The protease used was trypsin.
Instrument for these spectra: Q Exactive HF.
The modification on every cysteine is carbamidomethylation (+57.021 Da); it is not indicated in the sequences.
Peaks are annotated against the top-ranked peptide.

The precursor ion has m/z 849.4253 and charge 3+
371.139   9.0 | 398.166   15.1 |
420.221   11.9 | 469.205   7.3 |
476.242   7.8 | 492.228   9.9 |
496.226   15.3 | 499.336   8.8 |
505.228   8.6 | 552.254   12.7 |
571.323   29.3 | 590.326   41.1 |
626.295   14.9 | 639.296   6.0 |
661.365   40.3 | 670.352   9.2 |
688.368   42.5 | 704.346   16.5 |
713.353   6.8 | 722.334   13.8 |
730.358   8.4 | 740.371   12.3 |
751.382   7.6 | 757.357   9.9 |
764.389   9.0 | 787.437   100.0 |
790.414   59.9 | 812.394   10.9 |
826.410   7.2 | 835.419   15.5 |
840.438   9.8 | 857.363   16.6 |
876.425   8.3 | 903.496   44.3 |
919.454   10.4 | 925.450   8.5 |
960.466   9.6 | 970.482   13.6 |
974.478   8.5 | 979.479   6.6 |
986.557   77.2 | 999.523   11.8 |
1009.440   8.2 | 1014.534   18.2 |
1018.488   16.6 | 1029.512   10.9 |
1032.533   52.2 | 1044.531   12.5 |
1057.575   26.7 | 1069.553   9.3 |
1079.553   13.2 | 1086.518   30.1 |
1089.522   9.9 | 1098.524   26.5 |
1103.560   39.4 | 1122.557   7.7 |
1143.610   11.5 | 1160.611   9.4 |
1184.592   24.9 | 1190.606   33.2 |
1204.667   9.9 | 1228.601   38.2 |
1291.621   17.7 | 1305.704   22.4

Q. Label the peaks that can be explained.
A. 398.166 [PNAD internal]; 420.221 [y4]; 469.205 [PNADA internal]; 590.326 [y6]; 661.365 [y7]; 670.352 [b6-H2O]; 688.368 [b6]; 730.358 [y15-H2O++]; 787.437 [b7]; 790.414 [y8]; 903.496 [y9]; 1014.534 [y10-H2O]; 1032.533 [y10]; 1103.560 [y11]; 1184.592 [b11]; 1190.606 [y12]

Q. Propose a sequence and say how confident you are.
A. VPYSQIVPNADATSAELEAGISSAR (fairly confident)